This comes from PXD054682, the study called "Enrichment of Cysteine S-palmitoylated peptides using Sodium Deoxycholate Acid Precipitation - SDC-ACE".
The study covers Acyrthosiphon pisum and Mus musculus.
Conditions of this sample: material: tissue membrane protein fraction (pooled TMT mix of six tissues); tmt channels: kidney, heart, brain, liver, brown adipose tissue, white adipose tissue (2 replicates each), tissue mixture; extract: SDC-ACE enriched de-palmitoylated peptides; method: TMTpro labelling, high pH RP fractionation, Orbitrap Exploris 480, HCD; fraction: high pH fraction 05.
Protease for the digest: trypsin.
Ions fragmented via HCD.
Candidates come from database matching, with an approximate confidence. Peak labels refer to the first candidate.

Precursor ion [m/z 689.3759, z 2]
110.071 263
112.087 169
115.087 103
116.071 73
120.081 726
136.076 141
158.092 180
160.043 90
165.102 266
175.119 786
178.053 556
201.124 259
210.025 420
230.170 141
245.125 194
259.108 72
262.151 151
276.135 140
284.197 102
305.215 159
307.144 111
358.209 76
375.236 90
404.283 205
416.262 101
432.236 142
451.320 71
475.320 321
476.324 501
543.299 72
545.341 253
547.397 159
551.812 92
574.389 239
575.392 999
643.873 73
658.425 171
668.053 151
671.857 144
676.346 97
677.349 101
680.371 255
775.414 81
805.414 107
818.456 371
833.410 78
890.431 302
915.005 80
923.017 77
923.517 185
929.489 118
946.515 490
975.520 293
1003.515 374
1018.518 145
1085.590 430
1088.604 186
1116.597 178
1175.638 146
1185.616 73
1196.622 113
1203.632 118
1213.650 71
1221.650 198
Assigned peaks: [(175.119, "y1"), (120.081, "imm(F)"), (946.515, "y8"), (1085.590, "y9-17"), (1003.515, "b8"), (818.456, "y7"), (890.431, "b7"), (975.520, "a8"), (201.124, "int LS"), (680.371, "p-18^2+"), (545.341, "y5"), (245.125, "y2-17"), (1088.604, "a9"), (158.092, "y1-17"), (1116.597, "b9"), (658.425, "y6"), (112.087, "imm(R-17)"), (262.151, "y2"), (1175.638, "a10"), (432.236, "b3"), (276.135, "b2"), (1203.632, "b10"), (929.489, "y8-17"), (805.414, "a6"), (284.197, "int LGL"), (551.812, "y9^2+"), (375.236, "y3"), (833.410, "b6"), (358.209, "y3-17"), (1185.616, "b10-18"), (543.299, "y9-17^2+"), (259.108, "b2-17"), (1213.650, "y10-17")]
Peptide: FQRQC[Carbamidomethyl]LGLLSR
Posterior probability: 99%
Alternative assignments: none
Molecular formula: C59H100N20O16S
Monoisotopic mass: 1376.7347 Da
Error: +1.9 ppm
From protein: MKIAA0225 protein (Nup205, Q6ZQG1)
Protein positions: 1770-1780
Neutral mass: 1376.737 Da
Order not shown by the fragments: F1-Q2